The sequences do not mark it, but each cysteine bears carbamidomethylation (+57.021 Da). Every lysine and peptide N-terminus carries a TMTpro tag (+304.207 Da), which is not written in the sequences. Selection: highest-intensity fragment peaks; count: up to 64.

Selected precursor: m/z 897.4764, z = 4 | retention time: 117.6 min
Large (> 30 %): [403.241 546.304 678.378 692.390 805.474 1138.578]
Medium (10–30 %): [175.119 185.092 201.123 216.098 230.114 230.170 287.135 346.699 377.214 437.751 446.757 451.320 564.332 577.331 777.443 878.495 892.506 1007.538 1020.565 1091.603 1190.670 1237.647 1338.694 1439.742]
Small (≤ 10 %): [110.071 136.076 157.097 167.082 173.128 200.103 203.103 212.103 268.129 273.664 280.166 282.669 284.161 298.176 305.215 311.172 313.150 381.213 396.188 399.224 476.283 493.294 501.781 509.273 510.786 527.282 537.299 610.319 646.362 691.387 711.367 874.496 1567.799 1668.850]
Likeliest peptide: STAQISQAVTTTQPSLTQTTVMETVTTVTTR
Confidence: 0.99
Modified residues: only the fixed ones; Formula: C144[13C]7H261N39[15N]2O56S; Explained intensity: 69%; Bond coverage: 22 of 30; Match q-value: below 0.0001; From protein: Dystrophin (DMD, P11532); Residues: 661-691; Taxon: Homo sapiens; Precursor neutral mass: 3585.876 Da; Order taken from the database: S1-T2, T10-L16
Fragment annotation: PS-CO internal (157.097), PS-H2O internal (167.082), IS-CO internal (173.128), y1+ (175.119), PS internal (185.092), AQ internal (200.103), IS internal (201.123), TT internal (203.103), TQ-H2O internal (212.103), SQ internal (216.098), TQ internal (230.114), y5-H2O++ (280.166), SQA internal (287.135), PSL internal (298.176), tag ion (305.215), QPS internal (313.150), y3+ (377.214), PSLT internal (399.224), y4+ (476.283), b2+ (493.294), PSLTQ internal (527.282), b3+ (564.332), y5+ (577.331), y11-H2O++ (610.319), y6+ (678.378), b4+ (692.390), y13-H2O++ (711.367), y7+ (777.443), b5+ (805.474), b6-H2O+ (874.496), y8+ (878.495), b6+ (892.506), y9+ (1007.538), b7+ (1020.565), b8+ (1091.603), y10+ (1138.578), b9+ (1190.670), y11+ (1237.647), y12+ (1338.694), y13+ (1439.742), y14+ (1567.799), y15+ (1668.850)

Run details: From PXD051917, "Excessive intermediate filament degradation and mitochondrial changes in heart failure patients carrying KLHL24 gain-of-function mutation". Source organism: Homo sapiens. The study asks how a gain-of-function mutation in the ubiquitin ligase adaptor KLHL24 causes heart failure. It compares patient-derived induced pluripotent stem cell cardiomyocytes carrying the mutation with gene-repaired isogenic controls by TMT proteomics, and patient left ventricle tissue with control tissue by label-free proteomics. Cleavage enzyme: trypsin. Data were collected with HCD fragmentation on Orbitrap Exploris 480.